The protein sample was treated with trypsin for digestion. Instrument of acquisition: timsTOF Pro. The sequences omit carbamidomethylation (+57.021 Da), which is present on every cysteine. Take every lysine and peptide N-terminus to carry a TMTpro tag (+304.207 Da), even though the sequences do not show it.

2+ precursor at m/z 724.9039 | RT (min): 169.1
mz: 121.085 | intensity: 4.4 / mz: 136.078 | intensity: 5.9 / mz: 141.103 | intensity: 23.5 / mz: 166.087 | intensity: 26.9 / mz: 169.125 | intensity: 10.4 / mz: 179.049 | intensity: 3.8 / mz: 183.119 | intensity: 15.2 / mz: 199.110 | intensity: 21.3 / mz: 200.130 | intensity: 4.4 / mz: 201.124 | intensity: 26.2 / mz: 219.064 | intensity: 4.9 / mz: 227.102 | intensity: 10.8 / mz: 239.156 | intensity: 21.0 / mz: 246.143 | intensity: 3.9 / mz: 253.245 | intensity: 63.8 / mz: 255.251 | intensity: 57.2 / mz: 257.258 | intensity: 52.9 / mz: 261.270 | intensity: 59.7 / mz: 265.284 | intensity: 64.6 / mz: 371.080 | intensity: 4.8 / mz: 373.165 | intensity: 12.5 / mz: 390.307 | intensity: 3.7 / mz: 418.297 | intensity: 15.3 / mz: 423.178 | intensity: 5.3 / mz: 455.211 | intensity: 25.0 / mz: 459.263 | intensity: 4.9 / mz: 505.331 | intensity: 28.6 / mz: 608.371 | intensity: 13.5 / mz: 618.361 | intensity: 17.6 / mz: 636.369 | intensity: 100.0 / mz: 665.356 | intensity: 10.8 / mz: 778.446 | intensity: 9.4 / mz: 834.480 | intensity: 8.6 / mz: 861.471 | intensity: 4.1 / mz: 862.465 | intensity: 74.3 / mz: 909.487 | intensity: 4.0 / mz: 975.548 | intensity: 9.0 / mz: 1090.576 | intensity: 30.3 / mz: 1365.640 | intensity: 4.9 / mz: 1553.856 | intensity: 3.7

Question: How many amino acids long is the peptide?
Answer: It has 10 residues.

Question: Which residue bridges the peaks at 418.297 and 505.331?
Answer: Taking the difference yields 87.034, in agreement with serine (S), residue mass 87.032.

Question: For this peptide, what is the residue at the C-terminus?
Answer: Leucine or isoleucine, i.e. L/I.

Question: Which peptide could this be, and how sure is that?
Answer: ISMPEIDLNL - very strong

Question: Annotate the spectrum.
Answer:
636.37,b3
862.47,b5
1090.58,b7
505.33,b2
455.21,int(PEID)
618.36,b3-H2O
418.30,b1
608.37,a3
975.55,b6
246.14,y2
390.31,a1